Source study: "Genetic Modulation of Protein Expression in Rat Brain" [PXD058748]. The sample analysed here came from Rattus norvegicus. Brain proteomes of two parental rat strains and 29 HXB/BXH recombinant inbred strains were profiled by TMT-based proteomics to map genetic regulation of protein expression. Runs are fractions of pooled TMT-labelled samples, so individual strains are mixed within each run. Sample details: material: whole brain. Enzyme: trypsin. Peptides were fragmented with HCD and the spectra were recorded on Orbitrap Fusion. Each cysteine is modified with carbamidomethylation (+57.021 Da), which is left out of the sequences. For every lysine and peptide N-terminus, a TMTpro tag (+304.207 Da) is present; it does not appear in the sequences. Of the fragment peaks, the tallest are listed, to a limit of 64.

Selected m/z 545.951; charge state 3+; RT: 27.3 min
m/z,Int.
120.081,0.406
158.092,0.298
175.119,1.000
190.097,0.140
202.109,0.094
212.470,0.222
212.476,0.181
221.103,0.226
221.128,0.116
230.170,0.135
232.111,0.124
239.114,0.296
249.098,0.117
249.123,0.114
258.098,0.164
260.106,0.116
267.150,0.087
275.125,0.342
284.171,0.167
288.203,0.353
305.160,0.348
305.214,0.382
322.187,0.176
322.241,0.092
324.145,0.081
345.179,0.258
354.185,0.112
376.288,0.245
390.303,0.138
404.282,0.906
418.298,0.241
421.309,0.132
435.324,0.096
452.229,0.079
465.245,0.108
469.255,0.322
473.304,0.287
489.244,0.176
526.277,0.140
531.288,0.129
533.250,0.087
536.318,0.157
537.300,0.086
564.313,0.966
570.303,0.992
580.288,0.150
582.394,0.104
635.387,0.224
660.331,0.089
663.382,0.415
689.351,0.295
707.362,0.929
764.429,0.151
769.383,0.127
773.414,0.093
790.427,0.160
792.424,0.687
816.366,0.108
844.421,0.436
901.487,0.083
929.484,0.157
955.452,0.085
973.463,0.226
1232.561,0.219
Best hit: VCVEHHTFFR (confidence 0.99)
Theoretical neutral mass: 1634.8312 Da; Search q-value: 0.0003; Neutral mass: 1634.831 Da
Explained peaks: 175.12 -> y(1); 322.19 -> y(2); 469.26 -> y(3); 570.30 -> y(4); 707.36 -> y(5); 354.19 -> y(5)(2+); 844.42 -> y(6); 973.46 -> y(7); 1232.56 -> y(9); 404.28 -> b(1); 564.31 -> b(2); 663.38 -> b(3); 792.42 -> b(4); 929.48 -> b(5); 465.25 -> b(5)(2+); 158.09 -> y(1)-NH3; 305.16 -> y(2)-NH3; 452.23 -> y(3)-NH3; 689.35 -> y(5)-H2O; 345.18 -> y(5)-H2O(2+); 955.45 -> y(7)-H2O; 376.29 -> a(1); 536.32 -> a(2); 635.39 -> a(3); 764.43 -> a(4); 901.49 -> a(5); 221.10 -> HT-H2O internal; 221.13 -> TF-CO internal; 232.11 -> CV-CO internal; 239.11 -> HT internal; 249.12 -> TF internal; 260.11 -> CV internal; 275.13 -> HH internal; 533.25 -> HTFF internal; 120.08 -> Imm-F; 305.21 -> intact tag